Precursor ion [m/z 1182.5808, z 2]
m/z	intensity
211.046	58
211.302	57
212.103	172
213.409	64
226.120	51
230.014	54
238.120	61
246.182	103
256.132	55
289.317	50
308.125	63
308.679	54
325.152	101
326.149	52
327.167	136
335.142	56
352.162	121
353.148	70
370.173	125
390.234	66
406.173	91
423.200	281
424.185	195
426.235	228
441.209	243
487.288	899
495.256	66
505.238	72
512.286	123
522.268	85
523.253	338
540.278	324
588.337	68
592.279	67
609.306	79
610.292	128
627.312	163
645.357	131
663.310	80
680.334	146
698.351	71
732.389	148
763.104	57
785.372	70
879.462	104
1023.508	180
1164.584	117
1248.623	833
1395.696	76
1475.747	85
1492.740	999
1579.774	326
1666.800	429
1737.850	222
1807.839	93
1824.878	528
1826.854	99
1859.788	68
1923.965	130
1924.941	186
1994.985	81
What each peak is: y2 at 246.182, y4 at 390.234, y5 at 487.288, y6 at 588.337, y7 at 645.357, y8 at 732.389, y9 at 879.462, y11 at 1023.508, y13 at 1248.623, y14 at 1395.696, y15 at 1492.740, y16 at 1579.774, y17 at 1666.800, y18 at 1737.850, y19 at 1824.878, y20 at 1923.965, y21 at 1994.985, b2 at 212.103, b4 at 370.173, b5 at 441.209, b6 at 540.278, b7 at 627.312, b8 at 698.351, b9 at 785.372, y19-NH3 at 1807.839, b4-H2O at 352.162, b4-NH3 at 353.148, b5-H2O at 423.200, b5-NH3 at 424.185, b6-H2O at 522.268, b6-NH3 at 523.253, b7-H2O at 609.306, b7-NH3 at 610.292, b8-H2O at 680.334, a6 at 512.286, int PQ at 226.120, int PGTA at 327.167, int PGTAV at 426.235
Top candidate: NPGTAVSASSPFPQGSFSGTPGSVK
Estimated confidence: near certain
PTMs: none
Precursor mass error: +3.3 ppm
Intensity explained: 83%
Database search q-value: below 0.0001
Protein: Protein AF-10 (Mllt10, O54826)
Protein positions: 337-361
Stretches of unproven order: N1-P2, G3-T4, P13-Q14, G15-S16, G22-S23, V24-K25

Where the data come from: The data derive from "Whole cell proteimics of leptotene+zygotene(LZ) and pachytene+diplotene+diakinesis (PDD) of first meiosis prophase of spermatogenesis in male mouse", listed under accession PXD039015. The sample derives from Mus musculus. The protease used was trypsin. MS instrument: Q Exactive Plus | fragmentation: HCD.